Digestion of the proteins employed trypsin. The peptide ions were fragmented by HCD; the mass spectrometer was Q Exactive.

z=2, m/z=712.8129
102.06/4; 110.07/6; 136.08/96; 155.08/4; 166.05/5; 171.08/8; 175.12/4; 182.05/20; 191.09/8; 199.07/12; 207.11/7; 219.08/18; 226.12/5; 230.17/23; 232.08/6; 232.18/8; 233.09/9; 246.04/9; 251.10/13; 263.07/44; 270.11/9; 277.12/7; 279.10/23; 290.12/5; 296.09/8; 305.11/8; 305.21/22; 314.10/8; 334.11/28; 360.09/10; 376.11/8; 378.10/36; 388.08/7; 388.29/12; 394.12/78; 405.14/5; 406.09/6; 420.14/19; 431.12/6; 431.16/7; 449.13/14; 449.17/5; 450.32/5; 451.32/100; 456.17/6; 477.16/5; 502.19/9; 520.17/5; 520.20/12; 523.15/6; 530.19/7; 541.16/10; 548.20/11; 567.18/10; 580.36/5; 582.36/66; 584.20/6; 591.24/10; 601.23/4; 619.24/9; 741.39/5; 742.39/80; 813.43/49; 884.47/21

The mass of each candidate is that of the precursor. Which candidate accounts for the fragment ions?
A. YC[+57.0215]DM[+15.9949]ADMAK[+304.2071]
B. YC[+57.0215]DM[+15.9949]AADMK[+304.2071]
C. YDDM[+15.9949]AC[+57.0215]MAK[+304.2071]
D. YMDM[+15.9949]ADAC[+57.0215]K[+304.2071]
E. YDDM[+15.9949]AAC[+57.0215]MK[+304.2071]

E.

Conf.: confident, 99%
Peak labels: y_1 = 451.32, immonium Y = 136.08, y_3 = 742.39, b_3 = 394.12, y_2 = 582.36, y_4 = 813.43, DM[+15.9949] internal = 263.07, DDM[+15.9949] internal = 378.10, DM[+15.9949]A internal = 334.11, b_2 = 279.10, intact tag = 305.21, y_5 = 884.47, M[+15.9949]A internal = 219.08, DDM[+15.9949]A internal = 449.13, a_2 = 251.10, b_5-CH4SO = 548.20, b_4 = 541.16, b_6-CH4SO = 619.24, M[+15.9949]A-CO internal = 191.09, b_3-H2O = 376.11, b_4-H2O = 523.15, AC[+57.0215] internal = 232.08, M[+15.9949]AA internal = 290.12, b_4-CH4SO = 477.16, DM[+15.9949]AA internal = 405.14